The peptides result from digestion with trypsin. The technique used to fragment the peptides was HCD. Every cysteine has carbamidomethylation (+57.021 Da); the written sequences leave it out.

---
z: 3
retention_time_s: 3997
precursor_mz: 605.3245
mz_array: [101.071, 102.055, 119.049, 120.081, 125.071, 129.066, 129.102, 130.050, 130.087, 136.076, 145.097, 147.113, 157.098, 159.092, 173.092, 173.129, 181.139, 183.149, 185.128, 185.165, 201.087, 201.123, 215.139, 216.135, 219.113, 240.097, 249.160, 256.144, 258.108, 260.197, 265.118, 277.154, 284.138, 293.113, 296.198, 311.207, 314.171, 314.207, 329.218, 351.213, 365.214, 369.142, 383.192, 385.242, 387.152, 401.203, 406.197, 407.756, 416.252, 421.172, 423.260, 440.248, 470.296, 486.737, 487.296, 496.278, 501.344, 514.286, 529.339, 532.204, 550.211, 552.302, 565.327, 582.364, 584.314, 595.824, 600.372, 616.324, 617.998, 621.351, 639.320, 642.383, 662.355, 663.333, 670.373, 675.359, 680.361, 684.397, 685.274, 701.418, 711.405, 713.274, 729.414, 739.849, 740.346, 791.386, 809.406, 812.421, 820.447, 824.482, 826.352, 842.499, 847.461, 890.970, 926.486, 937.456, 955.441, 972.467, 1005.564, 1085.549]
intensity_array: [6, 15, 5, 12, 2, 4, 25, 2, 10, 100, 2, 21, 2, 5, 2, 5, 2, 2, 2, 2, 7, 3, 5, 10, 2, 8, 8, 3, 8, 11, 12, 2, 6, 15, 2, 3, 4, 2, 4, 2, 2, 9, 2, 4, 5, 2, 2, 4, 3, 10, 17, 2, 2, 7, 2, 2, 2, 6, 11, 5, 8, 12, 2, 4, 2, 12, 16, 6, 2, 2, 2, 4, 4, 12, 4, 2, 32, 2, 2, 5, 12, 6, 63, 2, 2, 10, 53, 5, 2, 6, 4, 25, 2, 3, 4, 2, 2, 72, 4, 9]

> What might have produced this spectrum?
SKLSLAEIYEQEYIK
Estimated confidence: very high

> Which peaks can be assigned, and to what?
y1 (147.113), y2 (260.197), y3 (423.260), y4 (552.302), y5 (680.361), y6 (809.406), y7 (972.467), y7++ (486.737), y8 (1085.549), b2 (216.135), b3 (329.218), b4 (416.252), b5 (529.339), b6 (600.372), b7 (729.414), b7++ (365.214), b8 (842.499), b9 (1005.564), y1-H2O (129.102), y1-NH3 (130.087), y5-H2O (662.355), y5-NH3 (663.333), y6-H2O (791.386), y7-NH3 (955.441), b3-H2O (311.207), b6-H2O (582.364), b7-H2O (711.405), b8-H2O (824.482), a7 (701.418), int(AE-CO) (173.092), int(LS-CO) (173.129), int(LA) (185.128), int(AE) (201.087), int(LS) (201.123), int(EQ-H2O) (240.097), int(IY-CO) (249.160), int(EQ) (258.108), int(YE-CO) (265.118), int(IY) (277.154), int(YE) (293.113), int(LSL-H2O) (296.198), int(LAE) (314.171), int(LSL) (314.207), int(EQE-H2O) (369.142), int(LSLA) (385.242), int(EQE) (387.152), int(SLAE) (401.203), int(EIY) (406.197), int(YEQ) (421.172), int(YEQE) (550.211), Imm-Q (101.071), Imm-E (102.055), Imm-Y (136.076)